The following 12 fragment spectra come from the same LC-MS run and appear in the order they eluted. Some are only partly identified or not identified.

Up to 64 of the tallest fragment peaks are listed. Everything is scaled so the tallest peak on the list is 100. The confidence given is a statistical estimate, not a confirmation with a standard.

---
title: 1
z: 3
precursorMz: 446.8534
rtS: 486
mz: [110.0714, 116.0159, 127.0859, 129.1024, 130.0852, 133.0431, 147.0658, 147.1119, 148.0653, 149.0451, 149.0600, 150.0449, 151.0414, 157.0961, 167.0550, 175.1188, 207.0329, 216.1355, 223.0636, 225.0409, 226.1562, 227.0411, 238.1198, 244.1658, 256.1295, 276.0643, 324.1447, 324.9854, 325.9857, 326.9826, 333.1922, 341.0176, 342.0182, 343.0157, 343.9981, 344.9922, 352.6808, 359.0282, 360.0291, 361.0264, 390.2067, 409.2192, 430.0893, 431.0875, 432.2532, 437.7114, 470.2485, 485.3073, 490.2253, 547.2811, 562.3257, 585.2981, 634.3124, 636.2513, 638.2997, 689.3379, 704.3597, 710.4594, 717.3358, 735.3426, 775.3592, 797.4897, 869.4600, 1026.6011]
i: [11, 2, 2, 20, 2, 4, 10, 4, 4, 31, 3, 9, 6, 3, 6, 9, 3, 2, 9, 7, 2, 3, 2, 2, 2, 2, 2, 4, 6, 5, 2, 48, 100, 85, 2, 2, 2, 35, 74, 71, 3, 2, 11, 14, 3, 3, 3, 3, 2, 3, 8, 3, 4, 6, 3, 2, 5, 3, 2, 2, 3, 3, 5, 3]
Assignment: C[Carbamidomethyl]DQC[Carbamidomethyl]APHHWK, 0.90
PTMs: carbamidomethylation on C1 and carbamidomethylation on C4
Intensity explained: 8%
Cleavages seen: 5 of 9
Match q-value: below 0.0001
Protein match: Laminin subunit beta 3 (LAMB3, F1MMK1)
Protein positions: 462-471
Species: Bos taurus
What each peak is: imm H 110.0714; y1-18 129.1024; y1-17 130.0852; a1 133.0431; y1 147.1119; b2 276.0643; y2 333.1922; y5(2+) 352.6808; y3 470.2485; y5 704.3597

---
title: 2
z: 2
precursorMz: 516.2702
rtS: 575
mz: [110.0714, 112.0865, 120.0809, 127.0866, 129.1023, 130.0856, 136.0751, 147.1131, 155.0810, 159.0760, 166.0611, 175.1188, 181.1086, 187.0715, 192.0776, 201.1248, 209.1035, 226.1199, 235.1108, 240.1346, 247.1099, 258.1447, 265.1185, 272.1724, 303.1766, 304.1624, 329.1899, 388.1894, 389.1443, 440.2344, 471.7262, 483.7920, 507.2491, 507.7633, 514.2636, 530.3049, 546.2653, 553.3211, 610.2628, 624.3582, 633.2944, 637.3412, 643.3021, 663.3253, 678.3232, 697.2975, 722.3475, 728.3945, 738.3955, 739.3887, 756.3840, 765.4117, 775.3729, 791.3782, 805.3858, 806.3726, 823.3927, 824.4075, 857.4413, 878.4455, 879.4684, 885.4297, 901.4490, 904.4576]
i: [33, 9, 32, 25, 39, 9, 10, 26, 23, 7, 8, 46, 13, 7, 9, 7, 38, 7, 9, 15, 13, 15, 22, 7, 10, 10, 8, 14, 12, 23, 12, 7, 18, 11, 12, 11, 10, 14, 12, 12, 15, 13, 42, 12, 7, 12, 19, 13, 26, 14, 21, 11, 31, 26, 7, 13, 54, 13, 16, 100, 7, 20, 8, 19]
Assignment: RVEEELEK, 0.75 / anything else, 0.25
What each peak is: imm R-17 112.0865; y1-18 129.1023; y1-17 130.0856; y1 147.1131; y2-18 258.1447; precursor-17(2+) 507.7633; b4 514.2636; b5 643.3021; a6 728.3945; b6 756.3840; y7-18 857.4413; b7 885.4297

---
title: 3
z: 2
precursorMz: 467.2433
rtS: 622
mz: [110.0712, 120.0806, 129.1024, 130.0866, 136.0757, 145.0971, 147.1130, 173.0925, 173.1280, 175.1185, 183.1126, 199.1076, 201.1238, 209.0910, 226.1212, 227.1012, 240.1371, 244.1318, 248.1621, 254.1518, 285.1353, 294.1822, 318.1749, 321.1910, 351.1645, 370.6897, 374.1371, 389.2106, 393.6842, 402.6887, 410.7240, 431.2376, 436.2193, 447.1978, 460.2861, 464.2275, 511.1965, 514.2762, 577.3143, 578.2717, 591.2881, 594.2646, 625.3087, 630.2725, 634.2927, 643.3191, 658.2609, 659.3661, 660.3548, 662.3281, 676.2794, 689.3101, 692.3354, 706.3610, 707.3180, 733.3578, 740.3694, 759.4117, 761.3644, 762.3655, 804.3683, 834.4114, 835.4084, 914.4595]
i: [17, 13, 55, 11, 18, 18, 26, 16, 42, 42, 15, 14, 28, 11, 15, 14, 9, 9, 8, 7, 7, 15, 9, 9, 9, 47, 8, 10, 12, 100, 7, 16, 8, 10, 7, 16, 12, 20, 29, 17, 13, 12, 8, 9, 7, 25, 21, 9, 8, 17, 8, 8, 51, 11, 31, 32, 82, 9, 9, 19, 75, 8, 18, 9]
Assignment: VTAAAMAGNK, 0.99
PTMs: none
Intensity explained: 23%
Cleavages seen: 7 of 9
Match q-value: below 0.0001
Protein match: Nucleoprotein TPR (TPR, A0AAA9T4R9)
Protein positions: 1755-1764
Species: Bos taurus
What each peak is: y1-18 129.1024; y1-17 130.0866; y1 147.1130; a2 173.1280; b2-18 183.1126; b2 201.1238; y2-17 244.1318; b3-18 254.1518; y3 318.1749; y4 389.2106; y6 591.2881; y7 662.3281; y8 733.3578; y9 834.4114

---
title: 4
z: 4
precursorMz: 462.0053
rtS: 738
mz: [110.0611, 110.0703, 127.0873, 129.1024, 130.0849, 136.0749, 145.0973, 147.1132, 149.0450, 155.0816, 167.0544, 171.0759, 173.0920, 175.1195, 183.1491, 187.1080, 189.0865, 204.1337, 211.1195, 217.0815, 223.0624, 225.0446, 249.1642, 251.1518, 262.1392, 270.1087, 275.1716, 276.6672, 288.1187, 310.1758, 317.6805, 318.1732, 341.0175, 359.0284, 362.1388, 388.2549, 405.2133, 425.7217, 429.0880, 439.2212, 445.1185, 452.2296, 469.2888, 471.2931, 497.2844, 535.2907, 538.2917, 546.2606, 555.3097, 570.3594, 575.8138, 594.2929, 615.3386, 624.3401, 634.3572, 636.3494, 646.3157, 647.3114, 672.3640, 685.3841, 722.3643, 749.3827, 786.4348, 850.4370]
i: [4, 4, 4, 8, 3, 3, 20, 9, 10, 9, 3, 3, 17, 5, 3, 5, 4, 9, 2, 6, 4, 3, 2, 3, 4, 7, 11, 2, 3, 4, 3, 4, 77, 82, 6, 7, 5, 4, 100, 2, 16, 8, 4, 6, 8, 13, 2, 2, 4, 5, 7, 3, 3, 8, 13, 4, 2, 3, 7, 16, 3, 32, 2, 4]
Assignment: ARPTATPPRPSGTPPVDK, 0.90
PTMs: none
Intensity explained: 10%
Cleavages seen: 6 of 17
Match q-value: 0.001
Protein match: Microtubule-associated protein 4 (MAP4, P36225)
Protein positions: 835-852
Species: Bos taurus
What each peak is: y1-18 129.1024; y1-17 130.0849; y1 147.1132; b2-17 211.1195; y2 262.1392; a5 469.2888; b5 497.2844; y5-17 538.2917; y5 555.3097; y11(2+) 575.8138; y12-18(2+) 615.3386; y12(2+) 624.3401

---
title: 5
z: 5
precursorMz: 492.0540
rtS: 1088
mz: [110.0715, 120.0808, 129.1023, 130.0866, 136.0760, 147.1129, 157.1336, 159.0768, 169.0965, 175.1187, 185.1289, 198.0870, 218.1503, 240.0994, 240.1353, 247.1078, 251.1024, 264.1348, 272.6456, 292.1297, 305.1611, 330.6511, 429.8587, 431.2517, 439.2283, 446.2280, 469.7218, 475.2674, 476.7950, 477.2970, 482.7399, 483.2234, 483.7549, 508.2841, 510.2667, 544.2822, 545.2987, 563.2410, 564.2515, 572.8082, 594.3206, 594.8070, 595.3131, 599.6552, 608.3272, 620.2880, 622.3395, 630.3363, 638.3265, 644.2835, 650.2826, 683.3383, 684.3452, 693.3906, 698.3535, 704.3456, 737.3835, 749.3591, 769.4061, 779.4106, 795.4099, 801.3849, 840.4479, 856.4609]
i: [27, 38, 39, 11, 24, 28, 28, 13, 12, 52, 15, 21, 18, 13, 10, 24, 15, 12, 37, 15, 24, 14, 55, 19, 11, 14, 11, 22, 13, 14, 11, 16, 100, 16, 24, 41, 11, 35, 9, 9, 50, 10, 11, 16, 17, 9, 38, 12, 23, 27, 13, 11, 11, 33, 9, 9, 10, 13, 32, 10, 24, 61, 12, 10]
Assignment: GDKDFPPAAAQVAHQKPHASIDR, 0.90
PTMs: none
Intensity explained: 23%
Cleavages seen: 8 of 22
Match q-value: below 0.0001
Protein match: Death-associated protein 1 (DAP, Q5EAE6)
Protein positions: 66-88
Species: Bos taurus
What each peak is: imm H 110.0715; imm F 120.0808; y1 175.1187; int. PAA 240.1353; b6(2+) 330.6511; int. PAAAQ 439.2283; y5-17 544.2822; b5 563.2410; y10(2+) 594.8070; y10(2+) iso1 595.3131; y17(3+) 599.6552; y11(2+) 630.3363; y6 698.3535; y14(2+) 779.4106; y7 795.4099

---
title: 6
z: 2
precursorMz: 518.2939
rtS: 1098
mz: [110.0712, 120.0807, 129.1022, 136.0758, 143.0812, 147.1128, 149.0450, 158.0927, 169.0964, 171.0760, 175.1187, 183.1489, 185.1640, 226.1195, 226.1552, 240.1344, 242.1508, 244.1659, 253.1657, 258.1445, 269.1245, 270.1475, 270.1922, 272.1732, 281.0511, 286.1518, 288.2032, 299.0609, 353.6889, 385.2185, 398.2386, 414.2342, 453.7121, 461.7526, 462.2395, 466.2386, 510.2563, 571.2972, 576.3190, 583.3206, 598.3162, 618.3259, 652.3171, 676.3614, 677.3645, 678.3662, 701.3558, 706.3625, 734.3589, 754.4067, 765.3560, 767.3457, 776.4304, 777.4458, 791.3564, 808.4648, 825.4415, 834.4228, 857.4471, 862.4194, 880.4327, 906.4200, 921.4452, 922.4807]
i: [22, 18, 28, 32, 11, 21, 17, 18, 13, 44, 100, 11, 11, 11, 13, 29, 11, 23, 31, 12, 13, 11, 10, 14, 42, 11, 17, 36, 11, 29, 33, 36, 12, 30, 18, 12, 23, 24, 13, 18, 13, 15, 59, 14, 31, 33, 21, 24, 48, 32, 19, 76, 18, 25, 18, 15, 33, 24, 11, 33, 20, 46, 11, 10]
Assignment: LPAGVAEPGPK, 0.90
PTMs: none
Intensity explained: 17%
Cleavages seen: 7 of 10
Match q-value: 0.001
Protein match: AHNAK nucleoprotein 2 (AHNAK2, A0A3Q1MK97)
Protein positions: 94-104
Species: Bos taurus
What each peak is: y1-18 129.1022; y1 147.1128; a2 183.1489; y2-18 226.1552; y2 244.1659; y4 398.2386; y10(2+) 461.7526; y5-17 510.2563; y6 598.3162; y8 754.4067; y9 825.4415
Probably mixed in: IRDWYQR (2+, m/z 518.77): y1 175.1187; b2 270.1922; b3 385.2185; y3 466.2386; b4 571.2972; y4 652.3171; b5 734.3589; y5 767.3457; b6 862.4194

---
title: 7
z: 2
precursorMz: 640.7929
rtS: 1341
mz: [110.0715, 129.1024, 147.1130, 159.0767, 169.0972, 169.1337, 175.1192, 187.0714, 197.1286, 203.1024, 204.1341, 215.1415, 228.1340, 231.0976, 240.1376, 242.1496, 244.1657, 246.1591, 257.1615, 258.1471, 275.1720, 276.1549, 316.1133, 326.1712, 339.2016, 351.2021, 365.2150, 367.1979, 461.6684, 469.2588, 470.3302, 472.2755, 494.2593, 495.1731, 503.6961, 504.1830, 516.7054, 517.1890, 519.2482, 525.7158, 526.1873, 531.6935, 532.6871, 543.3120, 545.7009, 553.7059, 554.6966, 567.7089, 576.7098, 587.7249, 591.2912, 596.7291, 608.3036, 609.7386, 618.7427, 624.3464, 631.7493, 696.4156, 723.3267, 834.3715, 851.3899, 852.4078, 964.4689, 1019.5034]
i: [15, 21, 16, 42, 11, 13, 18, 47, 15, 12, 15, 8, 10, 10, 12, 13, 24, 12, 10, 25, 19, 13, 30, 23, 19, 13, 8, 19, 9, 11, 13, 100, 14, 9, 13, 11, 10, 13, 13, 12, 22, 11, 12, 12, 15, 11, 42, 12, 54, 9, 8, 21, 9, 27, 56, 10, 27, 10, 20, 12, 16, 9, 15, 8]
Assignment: DAELQDQEFGK selected as M+1, 0.90
PTMs: none
Intensity explained: 21%
Cleavages seen: 8 of 10
What each peak is: y1-18 129.1024; y1 147.1130; a2 159.0767; b2 187.0714; y2 204.1341; b3 316.1133; y3 351.2021; y5 608.3036; y6 723.3267; y7 851.3899; y8 964.4689

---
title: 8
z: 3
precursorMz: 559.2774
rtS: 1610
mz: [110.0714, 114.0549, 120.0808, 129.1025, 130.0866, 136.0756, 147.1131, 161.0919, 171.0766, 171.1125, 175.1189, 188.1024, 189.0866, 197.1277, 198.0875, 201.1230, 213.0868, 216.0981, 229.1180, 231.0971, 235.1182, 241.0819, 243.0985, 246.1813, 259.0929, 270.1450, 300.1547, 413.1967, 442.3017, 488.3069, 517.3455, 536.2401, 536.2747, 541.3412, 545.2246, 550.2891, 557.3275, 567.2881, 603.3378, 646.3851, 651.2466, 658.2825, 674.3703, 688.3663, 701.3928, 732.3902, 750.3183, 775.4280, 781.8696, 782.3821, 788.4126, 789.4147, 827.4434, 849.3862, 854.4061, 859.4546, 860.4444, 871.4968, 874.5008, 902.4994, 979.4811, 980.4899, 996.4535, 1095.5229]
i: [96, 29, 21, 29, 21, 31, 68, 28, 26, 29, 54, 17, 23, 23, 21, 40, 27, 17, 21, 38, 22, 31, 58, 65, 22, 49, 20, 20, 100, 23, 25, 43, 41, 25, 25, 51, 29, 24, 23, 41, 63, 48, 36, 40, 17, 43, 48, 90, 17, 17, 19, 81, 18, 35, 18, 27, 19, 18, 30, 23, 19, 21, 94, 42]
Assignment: LGATTHVFVVDC[Carbamidomethyl]SNR, 0.99
PTMs: carbamidomethylation on C12
Intensity explained: 23%
Cleavages seen: 8 of 14
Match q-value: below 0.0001
Protein match: 17beta-estradiol 17-dehydrogenase (HSD17B13, Q29RS1)
Protein positions: 83-97
Species: Bos taurus
What each peak is: imm H 110.0714; imm F 120.0808; b2 171.1125; y1 175.1189; y5 651.2466; y6 750.3183; y14(2+) 781.8696; b8 827.4434; y7 849.3862; y8 996.4535; y9 1095.5229
Probably mixed in: QSLTMDPVVK (2+, m/z 559.30): y1 147.1131; b2 216.0981; y2 246.1813; y4 442.3017; y5 557.3275; y6 688.3663; y7 789.4147; y8 902.4994

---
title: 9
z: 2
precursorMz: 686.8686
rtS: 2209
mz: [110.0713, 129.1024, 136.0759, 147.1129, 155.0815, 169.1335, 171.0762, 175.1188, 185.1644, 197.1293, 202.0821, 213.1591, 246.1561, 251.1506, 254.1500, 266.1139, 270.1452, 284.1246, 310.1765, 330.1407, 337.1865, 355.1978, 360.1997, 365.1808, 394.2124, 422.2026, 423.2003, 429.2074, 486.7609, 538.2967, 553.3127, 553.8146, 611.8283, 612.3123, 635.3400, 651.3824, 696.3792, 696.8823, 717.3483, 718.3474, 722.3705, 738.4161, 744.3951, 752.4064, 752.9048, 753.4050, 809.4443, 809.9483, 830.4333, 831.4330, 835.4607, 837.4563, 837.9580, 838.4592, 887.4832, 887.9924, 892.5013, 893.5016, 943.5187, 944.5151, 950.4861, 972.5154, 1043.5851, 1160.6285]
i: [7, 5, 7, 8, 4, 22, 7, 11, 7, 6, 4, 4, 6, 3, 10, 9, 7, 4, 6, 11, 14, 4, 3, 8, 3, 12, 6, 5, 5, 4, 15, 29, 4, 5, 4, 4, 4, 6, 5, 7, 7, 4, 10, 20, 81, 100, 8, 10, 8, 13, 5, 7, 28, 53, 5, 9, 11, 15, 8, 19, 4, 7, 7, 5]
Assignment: SSLIHISPDIYK, 0.90
PTMs: none
Intensity explained: 11%
Cleavages seen: 8 of 11
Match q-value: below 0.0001
Protein match: Placenta-expressed transcript 1 protein (PLET1, A5D7U1)
Protein positions: 44-55
Species: Bos taurus
What each peak is: imm H 110.0713; y1-18 129.1024; imm Y 136.0759; y1 147.1129; b3-18 270.1452; y2 310.1765; y8(2+) 486.7609; b5 538.2967; y5 635.3400; b6 651.3824; y6 722.3705; b7 738.4161; b8 835.4607; b9 950.4861; y8 972.5154
Probably mixed in: NSQVILEIDNAR (2+, m/z 686.36): y1 175.1188; b2 202.0821; y2 246.1561; b3 330.1407; y3 360.1997; b4 429.2074; y6 717.3483; y7 830.4333; y8 943.5187

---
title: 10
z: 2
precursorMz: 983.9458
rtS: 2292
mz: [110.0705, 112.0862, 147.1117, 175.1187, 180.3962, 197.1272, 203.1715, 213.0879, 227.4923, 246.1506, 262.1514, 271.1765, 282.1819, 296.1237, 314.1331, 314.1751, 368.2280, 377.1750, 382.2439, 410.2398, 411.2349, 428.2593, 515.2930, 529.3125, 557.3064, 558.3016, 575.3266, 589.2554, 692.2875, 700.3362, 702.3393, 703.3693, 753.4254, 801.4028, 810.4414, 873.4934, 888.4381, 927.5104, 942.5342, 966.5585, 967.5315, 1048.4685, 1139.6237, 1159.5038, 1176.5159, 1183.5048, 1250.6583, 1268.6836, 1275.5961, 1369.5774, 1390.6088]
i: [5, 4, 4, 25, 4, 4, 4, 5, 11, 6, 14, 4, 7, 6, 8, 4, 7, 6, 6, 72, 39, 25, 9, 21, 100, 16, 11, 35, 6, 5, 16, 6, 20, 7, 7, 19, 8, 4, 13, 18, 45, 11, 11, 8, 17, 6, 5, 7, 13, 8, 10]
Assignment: SGSPDTFVQC[Carbamidomethyl]SVLPDDSR, 0.99
PTMs: carbamidomethylation on C10
Intensity explained: 25%
Cleavages seen: 10 of 17
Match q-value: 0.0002
Protein match: Synaptotagmin-like protein 1 (SYTL1, E1BBK9)
Protein positions: 461-478
Species: Bos taurus
What each peak is: imm R-17 112.0862; y1 175.1187; y2 262.1514; int. PDT-18 296.1237; int. PDT 314.1331; y3 377.1750; y5 589.2554; b7 692.2875; y6 702.3393; y7 801.4028; y8 888.4381; y9 1048.4685; y10-17 1159.5038; y10 1176.5159; y11 1275.5961

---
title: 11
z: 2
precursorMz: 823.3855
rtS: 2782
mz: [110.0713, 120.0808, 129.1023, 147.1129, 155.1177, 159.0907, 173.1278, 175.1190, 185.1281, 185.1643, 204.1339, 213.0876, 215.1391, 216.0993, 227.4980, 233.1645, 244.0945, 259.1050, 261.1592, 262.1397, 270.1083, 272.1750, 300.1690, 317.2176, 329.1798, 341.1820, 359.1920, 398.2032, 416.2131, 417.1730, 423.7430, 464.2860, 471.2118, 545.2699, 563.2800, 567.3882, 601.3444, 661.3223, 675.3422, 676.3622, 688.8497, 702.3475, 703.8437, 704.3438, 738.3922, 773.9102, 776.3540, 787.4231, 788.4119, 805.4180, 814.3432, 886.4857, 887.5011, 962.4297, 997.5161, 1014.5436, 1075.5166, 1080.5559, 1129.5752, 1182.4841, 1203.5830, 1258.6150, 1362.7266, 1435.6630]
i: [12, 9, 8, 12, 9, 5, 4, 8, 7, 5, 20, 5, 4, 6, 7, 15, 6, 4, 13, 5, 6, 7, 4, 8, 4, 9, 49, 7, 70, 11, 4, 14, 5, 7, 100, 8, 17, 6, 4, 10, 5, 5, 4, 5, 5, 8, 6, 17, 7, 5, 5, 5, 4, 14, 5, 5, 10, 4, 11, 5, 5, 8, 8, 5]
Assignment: GSNEEDQVWHFLGK, 0.99
PTMs: none
Intensity explained: 25%
Cleavages seen: 11 of 13
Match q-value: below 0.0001
Protein match: inorganic diphosphatase (PPA2, A0A3Q1LXA8)
Protein positions: 329-342
Species: Bos taurus
What each peak is: imm H 110.0713; imm F 120.0808; y1-18 129.1023; y1 147.1129; imm W 159.0907; y2 204.1339; b3 259.1050; y3 317.2176; y4 464.2860; int. WHF 471.2118; y5 601.3444; y6 787.4231; y7 886.4857; y8-17 997.5161; y8 1014.5436; y9 1129.5752; b10 1182.4841; y10 1258.6150

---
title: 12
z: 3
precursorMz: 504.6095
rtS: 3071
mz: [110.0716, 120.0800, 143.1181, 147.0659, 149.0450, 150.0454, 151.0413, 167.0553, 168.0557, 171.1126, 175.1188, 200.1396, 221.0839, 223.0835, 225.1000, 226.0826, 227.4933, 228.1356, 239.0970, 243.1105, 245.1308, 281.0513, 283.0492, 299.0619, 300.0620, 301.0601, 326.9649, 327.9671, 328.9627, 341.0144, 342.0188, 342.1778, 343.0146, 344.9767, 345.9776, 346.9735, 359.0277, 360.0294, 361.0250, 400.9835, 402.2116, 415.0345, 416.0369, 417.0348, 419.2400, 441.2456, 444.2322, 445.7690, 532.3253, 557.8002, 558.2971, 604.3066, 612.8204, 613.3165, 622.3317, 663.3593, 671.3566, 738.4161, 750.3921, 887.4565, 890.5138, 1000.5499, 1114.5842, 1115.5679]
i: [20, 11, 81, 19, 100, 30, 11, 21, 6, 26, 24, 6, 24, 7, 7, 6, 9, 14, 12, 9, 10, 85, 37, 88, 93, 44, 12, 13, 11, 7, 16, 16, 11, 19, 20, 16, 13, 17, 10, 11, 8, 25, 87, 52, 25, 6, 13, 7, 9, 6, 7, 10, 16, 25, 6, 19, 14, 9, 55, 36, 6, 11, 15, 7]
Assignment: GIVQNLHSMLPFR, 0.99
PTMs: none
Intensity explained: 30%
Cleavages seen: 9 of 12
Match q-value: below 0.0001
What each peak is: imm H 110.0716; imm F 120.0800; a2 143.1181; b2 171.1126; y1 175.1188; int. VQN 342.1778; y3-17 402.2116; y3 419.2400; y7(2+) 444.2322; y4 532.3253; y9(2+) 557.8002; y9(2+) iso1 558.2971; y10-18(2+) 612.8204; y10-17(2+) 613.3165; y5 663.3593; y11(2+) 671.3566; y6 750.3921; y7 887.4565; y8 1000.5499; y9 1114.5842

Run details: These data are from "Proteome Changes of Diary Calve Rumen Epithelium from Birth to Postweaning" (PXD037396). The sample was obtained from Bos taurus. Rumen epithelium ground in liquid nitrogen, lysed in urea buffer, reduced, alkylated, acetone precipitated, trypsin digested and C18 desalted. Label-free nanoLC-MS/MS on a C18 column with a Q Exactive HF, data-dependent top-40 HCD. Conditions of this sample: strain: Holstein; material: rumen epithelium. Peptides were generated by digestion with trypsin. How were the spectra acquired? On Q Exactive HF, using HCD.